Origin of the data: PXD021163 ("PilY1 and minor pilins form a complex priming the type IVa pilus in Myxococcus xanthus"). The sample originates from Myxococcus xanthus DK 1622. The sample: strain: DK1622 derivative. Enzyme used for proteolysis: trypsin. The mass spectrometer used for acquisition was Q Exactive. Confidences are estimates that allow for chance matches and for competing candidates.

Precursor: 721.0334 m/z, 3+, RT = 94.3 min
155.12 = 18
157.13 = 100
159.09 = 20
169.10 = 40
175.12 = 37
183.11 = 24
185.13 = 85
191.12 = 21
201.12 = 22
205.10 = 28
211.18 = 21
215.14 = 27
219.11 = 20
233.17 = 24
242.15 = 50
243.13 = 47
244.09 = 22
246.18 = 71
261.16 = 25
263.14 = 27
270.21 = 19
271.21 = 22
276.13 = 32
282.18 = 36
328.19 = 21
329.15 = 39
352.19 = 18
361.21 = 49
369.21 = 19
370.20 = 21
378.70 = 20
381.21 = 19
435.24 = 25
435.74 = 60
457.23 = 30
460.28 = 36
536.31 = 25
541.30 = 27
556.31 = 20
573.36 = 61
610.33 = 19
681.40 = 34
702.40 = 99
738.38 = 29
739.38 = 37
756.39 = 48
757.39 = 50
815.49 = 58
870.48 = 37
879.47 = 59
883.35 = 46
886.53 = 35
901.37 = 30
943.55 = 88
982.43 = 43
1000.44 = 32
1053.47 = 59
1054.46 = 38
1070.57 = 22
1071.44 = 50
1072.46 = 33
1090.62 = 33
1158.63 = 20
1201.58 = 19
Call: ENYLDHEVAFGALELVDVK
Posterior probability: 0.99
Calculated mass: 2160.0739 Da; Error: +2.1 ppm; Taxon: Myxococcus xanthus; Stretches of unproven order: E1-N2, Y3-E7, V18-K19
Fragment annotation: int(GAL) = 242.15; b2 = 244.09; y2 = 246.18; int(AFG) = 276.13; int(LVD) = 328.19; y3 = 361.21; int(ELVD) = 457.23; y4 = 460.28; y5 = 573.36; y6 = 702.40; y7 = 815.49; b7-18 = 883.35; y8 = 886.53; b7 = 901.37; y9 = 943.55; b8-18 = 982.43; b8 = 1000.44; b9-18 = 1053.47; b9-17 = 1054.46; y10 = 1090.62